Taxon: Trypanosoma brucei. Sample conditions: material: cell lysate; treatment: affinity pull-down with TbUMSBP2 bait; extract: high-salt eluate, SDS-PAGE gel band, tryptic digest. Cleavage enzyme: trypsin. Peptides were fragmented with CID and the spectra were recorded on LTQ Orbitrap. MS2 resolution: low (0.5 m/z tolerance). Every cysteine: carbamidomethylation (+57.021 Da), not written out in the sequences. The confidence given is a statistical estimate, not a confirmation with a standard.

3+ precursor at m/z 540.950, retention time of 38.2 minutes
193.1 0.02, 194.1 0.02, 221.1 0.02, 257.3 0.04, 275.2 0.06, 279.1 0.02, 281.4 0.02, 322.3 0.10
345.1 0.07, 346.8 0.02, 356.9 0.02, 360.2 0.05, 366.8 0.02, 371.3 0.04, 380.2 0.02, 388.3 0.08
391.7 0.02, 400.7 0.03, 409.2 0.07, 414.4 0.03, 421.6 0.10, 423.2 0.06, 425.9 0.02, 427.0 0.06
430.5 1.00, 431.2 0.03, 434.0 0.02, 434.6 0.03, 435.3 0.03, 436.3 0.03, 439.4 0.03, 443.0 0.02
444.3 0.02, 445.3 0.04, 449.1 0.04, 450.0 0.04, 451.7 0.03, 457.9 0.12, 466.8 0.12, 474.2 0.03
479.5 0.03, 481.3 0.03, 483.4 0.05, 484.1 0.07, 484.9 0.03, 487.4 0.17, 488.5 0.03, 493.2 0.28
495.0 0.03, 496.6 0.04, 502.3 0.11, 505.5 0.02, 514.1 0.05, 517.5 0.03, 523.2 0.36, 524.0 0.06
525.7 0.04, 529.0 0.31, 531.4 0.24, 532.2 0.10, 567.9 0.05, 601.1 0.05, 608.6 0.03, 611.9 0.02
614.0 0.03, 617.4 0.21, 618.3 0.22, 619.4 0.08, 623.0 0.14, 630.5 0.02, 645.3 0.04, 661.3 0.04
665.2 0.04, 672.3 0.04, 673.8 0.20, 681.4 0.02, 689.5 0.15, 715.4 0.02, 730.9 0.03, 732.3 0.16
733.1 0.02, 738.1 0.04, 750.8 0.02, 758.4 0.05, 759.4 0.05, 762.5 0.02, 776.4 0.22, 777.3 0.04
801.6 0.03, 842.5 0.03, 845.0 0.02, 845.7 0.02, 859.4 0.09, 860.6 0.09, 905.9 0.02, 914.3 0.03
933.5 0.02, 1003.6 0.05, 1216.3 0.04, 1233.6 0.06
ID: QFTPEEISAMVLQK (high, 99%)
Elemental formula: C72H117N17O23S; Calculated monoisotopic mass: 1619.8229 Da; Bond coverage: 9 of 13; Protein match: Glucose-regulated protein 78, putative (Tb11.02.5450, Q384Q5); Residues whose order the peaks leave open: Q1-T3, Q13-K14
Matched peaks: y2 (275.2) | y3 (388.3) | y8^2 (445.3) | b8-H2O^2 (457.9) | b8^2 (466.8) | b4 (474.2) | y4 (487.4) | y4 isotope (488.5) | b9-H2O^2 (493.2) | b9^2 (502.3) | b11^2 (617.4) | y5 (618.3) | y5 isotope (619.4) | y11^2 (623.0) | b12^2 or y12^2 (673.8) | y6 (689.5) | b6 (732.3) | b6 isotope (733.1) | y7 (776.4) | y7 isotope (777.3) | b9 (1003.6) | b11 (1233.6)